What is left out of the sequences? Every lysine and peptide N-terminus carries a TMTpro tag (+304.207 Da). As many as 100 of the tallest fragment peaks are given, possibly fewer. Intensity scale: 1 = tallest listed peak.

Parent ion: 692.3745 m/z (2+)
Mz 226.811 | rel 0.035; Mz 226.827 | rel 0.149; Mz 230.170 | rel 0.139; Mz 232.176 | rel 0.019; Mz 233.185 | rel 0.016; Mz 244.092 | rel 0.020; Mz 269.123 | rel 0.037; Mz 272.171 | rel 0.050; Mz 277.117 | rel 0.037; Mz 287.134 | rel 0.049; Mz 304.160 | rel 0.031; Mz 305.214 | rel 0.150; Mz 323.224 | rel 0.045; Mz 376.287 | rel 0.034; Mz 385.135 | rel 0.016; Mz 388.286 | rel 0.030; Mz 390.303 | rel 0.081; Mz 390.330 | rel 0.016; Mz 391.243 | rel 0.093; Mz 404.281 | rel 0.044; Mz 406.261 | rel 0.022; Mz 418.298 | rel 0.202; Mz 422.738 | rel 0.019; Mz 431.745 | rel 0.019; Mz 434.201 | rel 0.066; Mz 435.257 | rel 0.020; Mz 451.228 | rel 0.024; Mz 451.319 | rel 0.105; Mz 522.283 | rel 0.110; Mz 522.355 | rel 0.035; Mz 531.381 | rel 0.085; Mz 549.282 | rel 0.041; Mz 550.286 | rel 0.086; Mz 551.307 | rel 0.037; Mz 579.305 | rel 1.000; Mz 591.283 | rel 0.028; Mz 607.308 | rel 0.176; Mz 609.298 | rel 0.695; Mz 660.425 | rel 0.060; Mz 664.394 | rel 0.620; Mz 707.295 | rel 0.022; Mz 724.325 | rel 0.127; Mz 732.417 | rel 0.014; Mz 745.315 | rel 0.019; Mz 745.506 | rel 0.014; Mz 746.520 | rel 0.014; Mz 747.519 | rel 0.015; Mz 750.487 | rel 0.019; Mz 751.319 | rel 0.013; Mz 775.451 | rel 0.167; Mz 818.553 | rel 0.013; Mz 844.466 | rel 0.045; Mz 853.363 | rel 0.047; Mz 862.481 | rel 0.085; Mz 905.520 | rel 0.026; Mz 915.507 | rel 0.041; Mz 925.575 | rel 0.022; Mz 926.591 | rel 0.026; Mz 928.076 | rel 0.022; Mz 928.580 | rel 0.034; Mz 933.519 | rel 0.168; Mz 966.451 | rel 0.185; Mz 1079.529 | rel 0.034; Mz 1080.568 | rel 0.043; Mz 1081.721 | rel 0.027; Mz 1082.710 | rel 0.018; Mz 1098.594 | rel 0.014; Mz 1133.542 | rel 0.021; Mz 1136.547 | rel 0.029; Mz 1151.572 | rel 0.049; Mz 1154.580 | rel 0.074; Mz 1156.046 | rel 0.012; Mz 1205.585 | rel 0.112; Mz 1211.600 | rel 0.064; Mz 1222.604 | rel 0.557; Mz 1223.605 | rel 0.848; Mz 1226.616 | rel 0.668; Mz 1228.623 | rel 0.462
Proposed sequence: ILEDSAFER (confidence 99%)
Elemental formula: C55[13C]7H99N13[15N]2O20
Error: -1.6 ppm
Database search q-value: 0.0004
Species: Bdellovibrio bacteriovorus
Neutral mass: 1382.734 Da
Order taken from the database: E8-R9
Annotated peaks:
- y5, 609.298
- b1, 418.298
- y8, 966.451
- b6, 933.519
- b4, 775.451
- tag ion, 305.214
- y6, 724.325
- b5, 862.481
- b2, 531.381
- a1, 390.303
- y3-NH3, 434.201
- b3, 660.425
- y2-NH3, 287.134
- y7, 853.363
- b5-H2O, 844.466
- b6-H2O, 915.507
- y2, 304.160
- y5-H2O, 591.283
- a6, 905.520
- y3, 451.228
- y6-NH3, 707.295

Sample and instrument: The sample under study is from Bdellovibrio bacteriovorus HD100. Recorded for this sample: strain: HD100 and K-12 MG1655; material: cell pellet; genotype: wild type; medium: Ca/HEPES buffer. Enzyme used for proteolysis: trypsin. The spectra were recorded on Orbitrap Fusion Lumos.